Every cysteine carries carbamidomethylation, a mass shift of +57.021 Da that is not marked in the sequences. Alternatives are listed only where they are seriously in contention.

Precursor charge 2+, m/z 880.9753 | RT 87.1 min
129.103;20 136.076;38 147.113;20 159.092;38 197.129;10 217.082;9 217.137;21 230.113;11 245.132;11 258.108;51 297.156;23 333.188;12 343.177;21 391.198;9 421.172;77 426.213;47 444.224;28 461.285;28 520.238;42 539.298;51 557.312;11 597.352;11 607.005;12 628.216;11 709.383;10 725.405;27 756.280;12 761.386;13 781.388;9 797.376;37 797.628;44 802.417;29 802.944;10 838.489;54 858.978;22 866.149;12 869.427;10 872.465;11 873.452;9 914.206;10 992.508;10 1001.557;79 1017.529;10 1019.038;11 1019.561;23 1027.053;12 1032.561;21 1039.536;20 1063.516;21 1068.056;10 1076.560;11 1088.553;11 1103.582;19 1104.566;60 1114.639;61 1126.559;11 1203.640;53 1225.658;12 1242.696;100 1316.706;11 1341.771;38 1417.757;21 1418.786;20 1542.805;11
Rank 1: (ac)-DVYVQLYLQHLTAR
Certainty: 99%
Modified residues: acetylation on the N-terminus
Elemental formula: C81H125N21O23
Calculated mass: 1759.9257 Da
Error: +5.9 ppm
Share of listed intensity explained: 28%
Protein match: Lamina-associated polypeptide 2, isoform alpha (TMPO, P42166)
Taxon: Homo sapiens
Precursor neutral mass: 1759.936 Da
Order not shown by the fragments: D1-Y3, H10-R14
Peaks accounted for:
| m/z | ion |
|---|---|
| 136.076 | immonium Y |
| 391.198 | internal YVQ |
| 597.352 | y5 |
| 725.405 | y6 |
| 838.489 | y7 |
| 872.465 | precursor-NH3++ |
| 1001.557 | y8 |
| 1114.639 | y9 |
| 1225.658 | y10-NH3 |
| 1242.696 | y10 |
| 1341.771 | y11 |

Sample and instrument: Taxonomy: Homo sapiens. The protease here was trypsin. For these spectra the fragmentation method was HCD.